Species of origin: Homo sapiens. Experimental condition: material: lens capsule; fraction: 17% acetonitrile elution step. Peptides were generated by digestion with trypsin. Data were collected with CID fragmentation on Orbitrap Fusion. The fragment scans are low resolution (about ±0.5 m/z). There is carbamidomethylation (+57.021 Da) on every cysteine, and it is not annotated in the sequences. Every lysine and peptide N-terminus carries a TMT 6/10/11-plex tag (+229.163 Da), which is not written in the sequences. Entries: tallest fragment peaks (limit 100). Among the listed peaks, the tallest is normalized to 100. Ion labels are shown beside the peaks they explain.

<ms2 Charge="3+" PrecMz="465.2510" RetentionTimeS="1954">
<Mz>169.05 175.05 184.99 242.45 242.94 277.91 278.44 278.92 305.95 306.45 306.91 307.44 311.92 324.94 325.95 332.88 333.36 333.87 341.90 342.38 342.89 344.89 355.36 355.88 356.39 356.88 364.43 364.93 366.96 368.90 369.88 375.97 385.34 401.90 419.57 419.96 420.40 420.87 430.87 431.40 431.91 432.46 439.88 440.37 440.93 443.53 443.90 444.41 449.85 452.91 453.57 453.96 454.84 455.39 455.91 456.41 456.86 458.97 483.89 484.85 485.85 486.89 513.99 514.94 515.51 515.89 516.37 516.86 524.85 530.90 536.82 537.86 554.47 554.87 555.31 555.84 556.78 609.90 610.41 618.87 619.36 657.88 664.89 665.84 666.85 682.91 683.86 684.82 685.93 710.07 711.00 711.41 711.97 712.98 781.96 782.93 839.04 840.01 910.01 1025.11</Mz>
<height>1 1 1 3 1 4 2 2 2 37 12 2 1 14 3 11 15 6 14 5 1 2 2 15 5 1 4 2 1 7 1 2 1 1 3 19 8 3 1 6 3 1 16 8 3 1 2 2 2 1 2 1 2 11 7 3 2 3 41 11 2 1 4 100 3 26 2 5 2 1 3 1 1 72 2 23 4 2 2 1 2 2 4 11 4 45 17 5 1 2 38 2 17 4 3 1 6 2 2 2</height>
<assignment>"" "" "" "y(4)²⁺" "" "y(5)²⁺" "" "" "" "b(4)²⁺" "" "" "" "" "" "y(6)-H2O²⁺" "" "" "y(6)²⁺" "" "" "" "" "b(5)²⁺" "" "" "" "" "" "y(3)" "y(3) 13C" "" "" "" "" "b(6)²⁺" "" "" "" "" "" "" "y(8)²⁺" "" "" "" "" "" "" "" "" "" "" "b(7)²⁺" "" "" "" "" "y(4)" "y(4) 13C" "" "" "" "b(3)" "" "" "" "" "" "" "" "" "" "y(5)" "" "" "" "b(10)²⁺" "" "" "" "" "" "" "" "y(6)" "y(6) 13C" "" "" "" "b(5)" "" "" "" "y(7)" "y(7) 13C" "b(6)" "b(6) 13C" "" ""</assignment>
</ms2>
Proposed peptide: N[+0.9840]GLPVQADGHR, 98%
PTMs: deamidation on N1; Chemical formula: C56[13C]4H97N18[15N]O19; Mass error: -0.1 ppm; Intensity explained: 62%; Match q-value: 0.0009; Neutral mass: 1392.731 Da